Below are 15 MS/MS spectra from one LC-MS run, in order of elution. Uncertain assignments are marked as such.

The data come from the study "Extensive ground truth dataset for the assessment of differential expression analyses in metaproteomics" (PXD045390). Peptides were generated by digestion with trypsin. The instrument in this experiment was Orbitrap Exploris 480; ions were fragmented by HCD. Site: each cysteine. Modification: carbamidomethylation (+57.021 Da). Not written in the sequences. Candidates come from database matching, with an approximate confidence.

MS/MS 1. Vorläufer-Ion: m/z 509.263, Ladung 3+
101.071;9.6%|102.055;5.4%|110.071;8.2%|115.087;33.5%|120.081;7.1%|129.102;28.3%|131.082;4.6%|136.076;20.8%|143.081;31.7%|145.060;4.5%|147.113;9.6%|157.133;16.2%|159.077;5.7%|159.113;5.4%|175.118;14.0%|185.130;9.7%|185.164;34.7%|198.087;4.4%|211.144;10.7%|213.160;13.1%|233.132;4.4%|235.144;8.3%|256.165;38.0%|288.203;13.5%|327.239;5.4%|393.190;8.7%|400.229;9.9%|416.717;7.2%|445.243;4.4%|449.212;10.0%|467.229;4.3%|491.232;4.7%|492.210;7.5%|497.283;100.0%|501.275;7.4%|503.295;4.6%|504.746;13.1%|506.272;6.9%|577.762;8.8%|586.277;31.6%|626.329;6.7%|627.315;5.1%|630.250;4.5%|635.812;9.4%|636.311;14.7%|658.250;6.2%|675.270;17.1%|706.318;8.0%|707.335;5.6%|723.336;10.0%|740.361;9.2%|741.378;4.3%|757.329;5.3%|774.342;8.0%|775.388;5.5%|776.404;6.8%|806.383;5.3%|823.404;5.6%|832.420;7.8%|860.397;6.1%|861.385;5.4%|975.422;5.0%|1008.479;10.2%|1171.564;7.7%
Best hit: AAAALEAGAMATPPGAR 0.60
Identified fragments: 175.118 (y(1)); 400.229 (y(4)); 497.283 (y(5)); 143.081 (b(2)); 115.087 (a(2)); 256.165 (internal-AAL); 102.055 (immonium E)

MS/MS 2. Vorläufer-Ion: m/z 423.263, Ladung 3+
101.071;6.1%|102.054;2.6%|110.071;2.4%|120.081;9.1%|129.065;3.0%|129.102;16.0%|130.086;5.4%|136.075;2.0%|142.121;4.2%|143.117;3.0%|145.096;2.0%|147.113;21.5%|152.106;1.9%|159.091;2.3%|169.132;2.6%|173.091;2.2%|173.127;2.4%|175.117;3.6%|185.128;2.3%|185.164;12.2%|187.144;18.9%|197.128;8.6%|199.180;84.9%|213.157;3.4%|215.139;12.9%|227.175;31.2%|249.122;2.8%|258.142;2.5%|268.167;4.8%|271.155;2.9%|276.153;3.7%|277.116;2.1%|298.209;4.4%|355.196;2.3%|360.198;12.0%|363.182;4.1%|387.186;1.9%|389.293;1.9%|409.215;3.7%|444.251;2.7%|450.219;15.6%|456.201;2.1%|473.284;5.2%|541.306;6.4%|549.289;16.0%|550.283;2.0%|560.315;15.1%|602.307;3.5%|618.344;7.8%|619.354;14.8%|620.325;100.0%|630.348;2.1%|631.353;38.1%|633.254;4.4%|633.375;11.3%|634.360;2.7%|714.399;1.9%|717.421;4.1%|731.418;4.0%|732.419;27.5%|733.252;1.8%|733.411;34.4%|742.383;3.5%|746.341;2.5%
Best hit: no reliable match

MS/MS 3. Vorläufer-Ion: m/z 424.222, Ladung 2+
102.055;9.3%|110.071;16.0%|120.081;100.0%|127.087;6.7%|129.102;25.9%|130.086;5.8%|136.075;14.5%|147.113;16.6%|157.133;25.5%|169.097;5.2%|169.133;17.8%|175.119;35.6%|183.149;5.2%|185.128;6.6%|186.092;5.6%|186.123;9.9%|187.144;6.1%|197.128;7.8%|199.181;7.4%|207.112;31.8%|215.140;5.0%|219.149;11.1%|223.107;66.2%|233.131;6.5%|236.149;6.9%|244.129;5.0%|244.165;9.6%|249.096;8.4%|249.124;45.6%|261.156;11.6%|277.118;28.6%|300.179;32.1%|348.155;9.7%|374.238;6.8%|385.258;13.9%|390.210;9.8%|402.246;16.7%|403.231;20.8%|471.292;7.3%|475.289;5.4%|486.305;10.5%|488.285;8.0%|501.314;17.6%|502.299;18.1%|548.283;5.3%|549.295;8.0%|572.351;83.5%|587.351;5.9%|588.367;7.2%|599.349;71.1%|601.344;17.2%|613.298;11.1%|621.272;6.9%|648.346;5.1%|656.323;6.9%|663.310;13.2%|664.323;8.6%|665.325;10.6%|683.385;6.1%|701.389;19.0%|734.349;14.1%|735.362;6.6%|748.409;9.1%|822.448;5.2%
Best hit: LADEIMR 0.70
Identified fragments: 175.119 (y(1)); 548.283 (y(4)); 663.310 (y(5)); 734.349 (y(6)); 185.128 (b(2)); 157.133 (a(2)); 102.055 (immonium E)

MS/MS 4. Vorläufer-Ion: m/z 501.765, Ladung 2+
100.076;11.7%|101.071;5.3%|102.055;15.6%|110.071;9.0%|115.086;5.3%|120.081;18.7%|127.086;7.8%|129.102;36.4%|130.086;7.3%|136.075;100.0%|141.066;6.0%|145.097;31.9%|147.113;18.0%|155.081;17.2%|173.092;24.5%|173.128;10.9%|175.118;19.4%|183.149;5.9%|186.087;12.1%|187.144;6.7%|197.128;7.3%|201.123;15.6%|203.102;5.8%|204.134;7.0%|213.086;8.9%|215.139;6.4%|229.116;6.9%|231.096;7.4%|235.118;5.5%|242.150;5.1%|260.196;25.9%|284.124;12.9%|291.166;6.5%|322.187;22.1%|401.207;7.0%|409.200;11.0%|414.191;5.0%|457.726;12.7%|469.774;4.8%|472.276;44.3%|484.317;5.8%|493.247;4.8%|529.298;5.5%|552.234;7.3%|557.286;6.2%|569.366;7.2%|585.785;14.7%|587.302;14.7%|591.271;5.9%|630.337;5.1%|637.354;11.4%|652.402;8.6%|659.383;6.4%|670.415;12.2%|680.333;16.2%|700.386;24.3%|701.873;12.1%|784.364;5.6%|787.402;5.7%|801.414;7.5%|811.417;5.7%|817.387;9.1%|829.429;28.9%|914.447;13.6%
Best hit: ATELDPDLK isolated at M+1 0.90
Molecular formula: C43H72N10O17 | Theoretical neutral mass: 1000.5077 Da
Identified fragments: 147.113 (y(1)); 260.196 (y(2)); 472.276 (y(4)); 587.302 (y(5)); 700.386 (y(6)); 829.429 (y(7)); 173.092 (b(2)); 129.102 (y(1)-H2O); 130.086 (y(1)-NH3); 811.417 (y(7)-H2O); 155.081 (b(2)-H2O); 284.124 (b(3)-H2O); 145.097 (a(2)); 102.055 (immonium E)
Another precursor seems to contribute: KIIVDTYGGAAPHGGGAFSGK, charge 4, m/z 501.51; its peaks: 204.134 (y(2)); 291.166 (y(3)); 569.366 (b(5)); 670.415 (b(6)); 680.333 (y(8)); 914.447 (y(10))

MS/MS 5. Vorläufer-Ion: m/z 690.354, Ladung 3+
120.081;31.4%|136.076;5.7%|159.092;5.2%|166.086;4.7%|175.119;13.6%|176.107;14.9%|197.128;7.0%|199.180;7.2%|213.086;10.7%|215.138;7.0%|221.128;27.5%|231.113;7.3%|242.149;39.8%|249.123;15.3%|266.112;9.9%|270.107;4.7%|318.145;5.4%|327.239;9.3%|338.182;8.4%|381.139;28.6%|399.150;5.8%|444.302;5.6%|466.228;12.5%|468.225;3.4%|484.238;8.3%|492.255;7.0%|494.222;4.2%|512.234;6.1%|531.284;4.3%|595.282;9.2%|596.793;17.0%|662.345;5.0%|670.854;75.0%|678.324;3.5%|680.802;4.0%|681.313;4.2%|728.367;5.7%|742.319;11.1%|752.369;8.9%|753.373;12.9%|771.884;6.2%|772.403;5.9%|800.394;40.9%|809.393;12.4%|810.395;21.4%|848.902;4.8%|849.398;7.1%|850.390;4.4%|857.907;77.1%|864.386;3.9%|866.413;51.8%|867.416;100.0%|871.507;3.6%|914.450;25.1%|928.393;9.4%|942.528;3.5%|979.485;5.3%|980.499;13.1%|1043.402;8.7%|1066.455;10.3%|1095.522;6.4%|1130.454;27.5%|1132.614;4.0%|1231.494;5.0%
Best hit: AGLIDGSDPNGLNGATGDLRR 0.90
Molecular formula: C84H141N29O32 | Theoretical neutral mass: 2068.0297 Da | Source protein: DUF2125 domain-containing protein (RL4335, Q1MB61) | Species: Rhizobium johnstonii
Identified fragments: 175.119 (y(1)); 444.302 (y(3)); 670.854 (y(13)++); 728.367 (y(14)++); 771.884 (y(15)++); 800.394 (y(16)++); 857.907 (y(17)++); 914.450 (y(18)++); 242.149 (b(3)); 662.345 (y(13)-NH3++); 848.902 (y(17)-H2O++); 849.398 (y(17)-NH3++)
Another precursor seems to contribute: EGPDIGGPYGPYR, charge 2, m/z 689.32; its peaks: 338.182 (y(2)); 399.150 (b(4)); 492.255 (y(4)); 512.234 (b(5)); 752.369 (y(6)); 809.393 (y(7)); 866.413 (y(8))

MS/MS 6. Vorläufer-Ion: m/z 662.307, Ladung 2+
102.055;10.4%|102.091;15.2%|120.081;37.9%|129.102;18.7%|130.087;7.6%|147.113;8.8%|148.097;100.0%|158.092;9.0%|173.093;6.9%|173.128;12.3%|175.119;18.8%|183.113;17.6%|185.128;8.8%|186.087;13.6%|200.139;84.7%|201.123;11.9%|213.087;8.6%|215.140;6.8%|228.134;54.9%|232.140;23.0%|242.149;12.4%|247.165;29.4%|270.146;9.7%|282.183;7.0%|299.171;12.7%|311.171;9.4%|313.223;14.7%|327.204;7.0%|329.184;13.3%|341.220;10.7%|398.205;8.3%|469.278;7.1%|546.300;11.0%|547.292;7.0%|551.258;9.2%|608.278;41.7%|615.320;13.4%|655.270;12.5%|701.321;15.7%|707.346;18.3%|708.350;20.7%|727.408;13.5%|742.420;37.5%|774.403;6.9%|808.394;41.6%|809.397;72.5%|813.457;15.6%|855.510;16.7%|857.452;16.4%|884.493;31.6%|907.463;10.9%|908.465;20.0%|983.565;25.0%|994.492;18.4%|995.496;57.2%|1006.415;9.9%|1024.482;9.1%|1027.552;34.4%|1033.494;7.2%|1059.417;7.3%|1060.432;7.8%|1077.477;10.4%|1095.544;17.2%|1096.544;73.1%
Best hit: not identified

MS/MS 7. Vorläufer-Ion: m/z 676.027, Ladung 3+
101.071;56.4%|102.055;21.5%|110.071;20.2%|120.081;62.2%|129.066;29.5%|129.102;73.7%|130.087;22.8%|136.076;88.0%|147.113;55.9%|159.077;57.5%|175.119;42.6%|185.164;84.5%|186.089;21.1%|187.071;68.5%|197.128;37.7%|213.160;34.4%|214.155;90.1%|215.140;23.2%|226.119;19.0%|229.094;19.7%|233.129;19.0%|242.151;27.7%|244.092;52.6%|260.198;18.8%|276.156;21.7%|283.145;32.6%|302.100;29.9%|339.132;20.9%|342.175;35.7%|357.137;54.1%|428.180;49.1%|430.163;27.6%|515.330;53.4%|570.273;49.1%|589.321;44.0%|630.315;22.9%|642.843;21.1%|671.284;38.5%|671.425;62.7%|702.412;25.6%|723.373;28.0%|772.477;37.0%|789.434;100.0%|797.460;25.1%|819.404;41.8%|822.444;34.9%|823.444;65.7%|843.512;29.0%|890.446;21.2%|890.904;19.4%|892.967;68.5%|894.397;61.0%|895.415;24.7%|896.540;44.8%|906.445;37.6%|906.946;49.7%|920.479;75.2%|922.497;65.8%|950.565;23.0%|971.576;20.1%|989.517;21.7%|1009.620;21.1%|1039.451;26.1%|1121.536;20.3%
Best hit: QIPEQAKELGISEDEVIK 0.85
Molecular formula: C88H148N22O32 | Theoretical neutral mass: 2025.0630 Da
Identified fragments: 147.113 (y(1)); 260.198 (y(2)); 819.404 (y(7)); 989.517 (y(9)); 892.967 (y(16)++); 242.151 (b(2)); 129.102 (y(1)-H2O); 130.087 (y(1)-NH3); 101.071 (a(1)); 214.155 (a(2)); 102.055 (immonium E)
Another precursor seems to contribute: DADQMSIAEIEK, charge 2, m/z 675.32; its peaks: 187.071 (b(2)); 276.156 (y(2)); 302.100 (b(3)); 589.321 (y(5)); 789.434 (y(7)); 920.479 (y(8))

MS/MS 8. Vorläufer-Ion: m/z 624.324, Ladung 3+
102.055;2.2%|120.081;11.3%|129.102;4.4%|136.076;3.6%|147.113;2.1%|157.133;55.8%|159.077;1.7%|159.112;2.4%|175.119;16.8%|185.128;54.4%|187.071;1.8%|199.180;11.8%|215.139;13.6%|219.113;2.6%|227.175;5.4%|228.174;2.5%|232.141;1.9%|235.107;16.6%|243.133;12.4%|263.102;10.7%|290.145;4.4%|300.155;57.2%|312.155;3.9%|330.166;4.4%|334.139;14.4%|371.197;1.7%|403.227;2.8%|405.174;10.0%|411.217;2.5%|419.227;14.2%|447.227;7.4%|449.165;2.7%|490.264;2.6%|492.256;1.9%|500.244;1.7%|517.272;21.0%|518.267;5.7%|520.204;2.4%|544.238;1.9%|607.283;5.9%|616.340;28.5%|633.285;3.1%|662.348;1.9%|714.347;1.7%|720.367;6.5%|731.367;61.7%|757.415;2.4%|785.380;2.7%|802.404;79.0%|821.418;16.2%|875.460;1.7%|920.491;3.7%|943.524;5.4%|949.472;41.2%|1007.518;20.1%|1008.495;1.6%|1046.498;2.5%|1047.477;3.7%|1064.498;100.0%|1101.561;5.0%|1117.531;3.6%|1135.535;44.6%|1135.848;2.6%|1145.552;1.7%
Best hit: no peptide assigned
Some peaks fit a peptide that may have been co-isolated: IADFADVNLDR, charge 2, m/z 624.81; its peaks: 175.119 (y(1)); 185.128 (b(2)); 290.145 (y(2)); 300.155 (b(3)); 403.227 (y(3)); 447.227 (b(4)); 517.272 (y(4)); 616.340 (y(5)); 633.285 (b(6)); 731.367 (y(6)); 802.404 (y(7)); 949.472 (y(8)); 1064.498 (y(9)); 1135.535 (y(10))

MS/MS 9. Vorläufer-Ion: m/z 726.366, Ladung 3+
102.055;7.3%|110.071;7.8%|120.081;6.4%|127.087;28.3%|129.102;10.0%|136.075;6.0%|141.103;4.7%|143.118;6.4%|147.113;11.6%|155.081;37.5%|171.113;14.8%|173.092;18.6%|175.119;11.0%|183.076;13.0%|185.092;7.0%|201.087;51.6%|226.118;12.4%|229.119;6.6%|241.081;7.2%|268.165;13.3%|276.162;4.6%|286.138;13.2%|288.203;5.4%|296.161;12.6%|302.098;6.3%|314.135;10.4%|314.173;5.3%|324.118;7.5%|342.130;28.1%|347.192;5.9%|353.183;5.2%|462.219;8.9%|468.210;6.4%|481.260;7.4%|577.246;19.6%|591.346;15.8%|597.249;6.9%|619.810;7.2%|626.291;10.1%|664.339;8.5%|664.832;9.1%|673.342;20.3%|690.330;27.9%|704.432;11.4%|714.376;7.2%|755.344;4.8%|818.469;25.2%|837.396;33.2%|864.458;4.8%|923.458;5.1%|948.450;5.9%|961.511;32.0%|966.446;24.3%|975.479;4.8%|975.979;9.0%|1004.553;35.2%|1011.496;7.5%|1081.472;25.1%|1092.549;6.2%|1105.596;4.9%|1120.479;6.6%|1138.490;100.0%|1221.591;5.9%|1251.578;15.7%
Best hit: no confident match
Some peaks fit a peptide that may have been co-isolated: EAIGDEFLDDAEK, charge 2, m/z 726.33; its peaks: 147.113 (y(1)); 201.087 (b(2)); 314.173 (b(3)); 347.192 (y(3)); 462.219 (y(4)); 577.246 (y(5)); 690.330 (y(6)); 837.396 (y(7)); 966.446 (y(8)); 1081.472 (y(9)); 1138.490 (y(10)); 1251.578 (y(11))

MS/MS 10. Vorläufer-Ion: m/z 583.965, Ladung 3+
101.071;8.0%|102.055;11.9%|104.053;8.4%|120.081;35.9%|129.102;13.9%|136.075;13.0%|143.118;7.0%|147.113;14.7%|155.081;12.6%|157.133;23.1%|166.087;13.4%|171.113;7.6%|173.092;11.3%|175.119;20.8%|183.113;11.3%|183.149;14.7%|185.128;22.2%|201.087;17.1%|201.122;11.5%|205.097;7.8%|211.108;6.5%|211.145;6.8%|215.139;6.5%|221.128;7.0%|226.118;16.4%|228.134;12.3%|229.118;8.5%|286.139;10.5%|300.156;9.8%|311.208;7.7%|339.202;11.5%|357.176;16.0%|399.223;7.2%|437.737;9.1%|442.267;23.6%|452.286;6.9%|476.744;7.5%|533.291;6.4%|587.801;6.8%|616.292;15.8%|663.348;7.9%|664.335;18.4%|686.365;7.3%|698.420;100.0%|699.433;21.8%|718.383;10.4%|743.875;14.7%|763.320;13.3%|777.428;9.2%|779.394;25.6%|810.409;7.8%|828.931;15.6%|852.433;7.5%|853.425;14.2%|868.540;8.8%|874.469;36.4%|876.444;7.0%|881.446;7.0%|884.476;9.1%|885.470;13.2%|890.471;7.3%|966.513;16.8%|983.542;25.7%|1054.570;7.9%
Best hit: unassigned

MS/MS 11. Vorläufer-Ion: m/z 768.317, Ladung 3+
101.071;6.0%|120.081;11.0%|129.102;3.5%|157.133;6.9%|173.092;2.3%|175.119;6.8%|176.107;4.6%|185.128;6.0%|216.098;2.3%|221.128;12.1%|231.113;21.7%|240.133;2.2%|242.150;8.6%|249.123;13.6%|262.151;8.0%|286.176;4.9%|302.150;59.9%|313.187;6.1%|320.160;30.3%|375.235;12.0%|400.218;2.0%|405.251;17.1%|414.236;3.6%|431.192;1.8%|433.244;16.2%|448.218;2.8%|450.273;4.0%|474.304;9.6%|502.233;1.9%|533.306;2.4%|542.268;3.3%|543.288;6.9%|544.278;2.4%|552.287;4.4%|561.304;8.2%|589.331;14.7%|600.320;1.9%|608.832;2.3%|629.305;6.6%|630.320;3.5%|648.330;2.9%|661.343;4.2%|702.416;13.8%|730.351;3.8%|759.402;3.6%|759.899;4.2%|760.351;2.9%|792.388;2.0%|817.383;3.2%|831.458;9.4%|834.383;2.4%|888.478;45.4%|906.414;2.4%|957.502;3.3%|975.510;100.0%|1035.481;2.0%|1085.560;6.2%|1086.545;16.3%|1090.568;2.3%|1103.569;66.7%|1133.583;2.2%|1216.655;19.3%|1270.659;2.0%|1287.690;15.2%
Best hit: unknown
Some peaks fit a peptide that may have been co-isolated: FTALQSGEIDVLSR, charge 2, m/z 768.41; its peaks: 175.119 (y(1)); 249.123 (b(2)); 262.151 (y(2)); 320.160 (b(3)); 375.235 (y(3)); 433.244 (b(4)); 474.304 (y(4)); 561.304 (b(5)); 589.331 (y(5)); 648.330 (b(6)); 702.416 (y(6)); 831.458 (y(7)); 888.478 (y(8)); 975.510 (y(9)); 1103.569 (y(10)); 1216.655 (y(11)); 1287.690 (y(12))

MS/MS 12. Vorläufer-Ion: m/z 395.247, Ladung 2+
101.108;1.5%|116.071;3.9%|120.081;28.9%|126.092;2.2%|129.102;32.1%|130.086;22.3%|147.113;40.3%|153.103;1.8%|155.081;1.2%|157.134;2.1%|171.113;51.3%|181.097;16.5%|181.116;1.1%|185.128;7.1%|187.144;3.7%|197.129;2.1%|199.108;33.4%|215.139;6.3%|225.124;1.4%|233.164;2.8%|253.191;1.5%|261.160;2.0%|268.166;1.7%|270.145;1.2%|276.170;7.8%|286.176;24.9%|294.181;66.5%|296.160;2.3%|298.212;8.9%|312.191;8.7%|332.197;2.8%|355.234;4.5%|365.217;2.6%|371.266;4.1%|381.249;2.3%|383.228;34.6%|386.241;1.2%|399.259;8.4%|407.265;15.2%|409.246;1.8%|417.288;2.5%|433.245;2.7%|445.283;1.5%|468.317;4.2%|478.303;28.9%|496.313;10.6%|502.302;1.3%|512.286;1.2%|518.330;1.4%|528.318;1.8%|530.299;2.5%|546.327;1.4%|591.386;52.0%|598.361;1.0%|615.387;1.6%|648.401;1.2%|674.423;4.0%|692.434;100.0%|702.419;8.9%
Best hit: LTPALFK 0.70
Identified fragments: 147.113 (y(1)); 294.181 (y(2)); 407.265 (y(3)); 478.303 (y(4)); 215.139 (b(2)); 312.191 (b(3)); 383.228 (b(4)); 496.313 (b(5)); 129.102 (y(1)-H2O); 130.086 (y(1)-NH3); 276.170 (y(2)-H2O); 197.129 (b(2)-H2O); 365.217 (b(4)-H2O); 187.144 (a(2)); 355.234 (a(4)); 468.317 (a(5)); 386.241 (parent-H2O++); 270.145 (internal-TPA); 332.197 (internal-ALF); 101.108 (immonium K); 120.081 (immonium F)

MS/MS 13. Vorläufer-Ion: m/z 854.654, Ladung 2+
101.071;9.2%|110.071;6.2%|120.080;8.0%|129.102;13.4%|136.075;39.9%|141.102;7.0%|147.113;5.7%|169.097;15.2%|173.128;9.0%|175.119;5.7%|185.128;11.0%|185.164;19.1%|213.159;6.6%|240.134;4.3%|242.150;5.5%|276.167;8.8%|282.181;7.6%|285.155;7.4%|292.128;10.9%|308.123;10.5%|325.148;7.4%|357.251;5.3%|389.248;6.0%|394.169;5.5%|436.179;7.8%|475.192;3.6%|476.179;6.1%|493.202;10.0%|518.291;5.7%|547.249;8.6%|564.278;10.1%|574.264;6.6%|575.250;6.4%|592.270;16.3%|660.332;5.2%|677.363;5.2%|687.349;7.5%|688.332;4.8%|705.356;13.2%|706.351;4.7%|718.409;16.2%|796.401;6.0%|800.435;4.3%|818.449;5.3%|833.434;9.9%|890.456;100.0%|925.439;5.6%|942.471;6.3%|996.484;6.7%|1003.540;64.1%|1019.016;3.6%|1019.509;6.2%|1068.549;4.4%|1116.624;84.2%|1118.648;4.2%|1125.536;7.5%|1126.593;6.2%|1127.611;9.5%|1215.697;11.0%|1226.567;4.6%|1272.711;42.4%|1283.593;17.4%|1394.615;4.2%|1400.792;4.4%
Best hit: unidentified
Some peaks fit a peptide that may have been co-isolated: SGYQGVLLGDSIEITR, charge 2, m/z 854.45; its peaks: 175.119 (y(1)); 276.167 (y(2)); 308.123 (b(3)); 389.248 (y(3)); 493.202 (b(5)); 518.291 (y(4)); 592.270 (b(6)); 705.356 (b(7)); 718.409 (y(6)); 833.434 (y(7)); 890.456 (y(8)); 1003.540 (y(9)); 1116.624 (y(10)); 1215.697 (y(11)); 1272.711 (y(12))

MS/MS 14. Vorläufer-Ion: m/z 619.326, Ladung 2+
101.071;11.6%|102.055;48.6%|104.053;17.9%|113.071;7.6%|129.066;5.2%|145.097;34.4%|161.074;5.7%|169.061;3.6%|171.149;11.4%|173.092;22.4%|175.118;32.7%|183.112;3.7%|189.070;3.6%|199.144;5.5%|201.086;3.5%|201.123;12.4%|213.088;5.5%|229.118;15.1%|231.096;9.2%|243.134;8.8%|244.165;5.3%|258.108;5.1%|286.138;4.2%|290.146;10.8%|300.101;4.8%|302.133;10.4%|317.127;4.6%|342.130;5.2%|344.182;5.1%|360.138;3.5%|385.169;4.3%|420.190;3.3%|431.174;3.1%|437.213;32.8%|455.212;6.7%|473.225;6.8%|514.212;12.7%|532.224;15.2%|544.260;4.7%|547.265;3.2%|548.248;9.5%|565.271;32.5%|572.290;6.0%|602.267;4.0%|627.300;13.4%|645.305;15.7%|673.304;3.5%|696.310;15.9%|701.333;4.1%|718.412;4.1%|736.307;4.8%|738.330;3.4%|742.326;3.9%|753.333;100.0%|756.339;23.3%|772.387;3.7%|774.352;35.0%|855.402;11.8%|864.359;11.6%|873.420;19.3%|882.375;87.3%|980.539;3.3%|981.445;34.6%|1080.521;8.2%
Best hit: unassigned
Some peaks fit a peptide that may have been co-isolated: TAETELEVVEGMQFDR, charge 3, m/z 618.62; its peaks: 173.092 (b(2)); 175.118 (y(1)); 290.146 (y(2)); 302.133 (b(3)); 437.213 (y(3)); 532.224 (b(5)); 565.271 (y(4)); 645.305 (b(6)); 696.310 (y(5)); 753.333 (y(6)); 774.352 (b(7)); 873.420 (b(8)); 882.375 (y(7)); 981.445 (y(8)); 1080.521 (y(9))

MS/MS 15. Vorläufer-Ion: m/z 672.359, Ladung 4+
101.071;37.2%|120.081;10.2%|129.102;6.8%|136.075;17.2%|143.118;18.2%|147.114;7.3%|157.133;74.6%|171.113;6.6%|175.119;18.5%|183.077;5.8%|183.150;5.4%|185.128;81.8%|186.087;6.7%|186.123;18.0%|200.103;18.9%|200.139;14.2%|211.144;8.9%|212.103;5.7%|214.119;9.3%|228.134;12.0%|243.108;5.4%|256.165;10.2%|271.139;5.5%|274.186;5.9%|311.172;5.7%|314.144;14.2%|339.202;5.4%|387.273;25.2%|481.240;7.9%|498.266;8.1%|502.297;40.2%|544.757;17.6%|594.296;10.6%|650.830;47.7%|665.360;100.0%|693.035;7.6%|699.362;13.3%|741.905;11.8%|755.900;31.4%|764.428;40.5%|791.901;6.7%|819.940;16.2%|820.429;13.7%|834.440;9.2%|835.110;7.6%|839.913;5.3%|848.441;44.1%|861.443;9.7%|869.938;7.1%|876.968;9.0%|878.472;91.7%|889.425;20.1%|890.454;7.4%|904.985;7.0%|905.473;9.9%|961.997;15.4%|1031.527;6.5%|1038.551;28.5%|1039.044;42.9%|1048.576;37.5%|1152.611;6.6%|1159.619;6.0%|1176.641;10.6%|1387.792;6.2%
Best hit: unidentified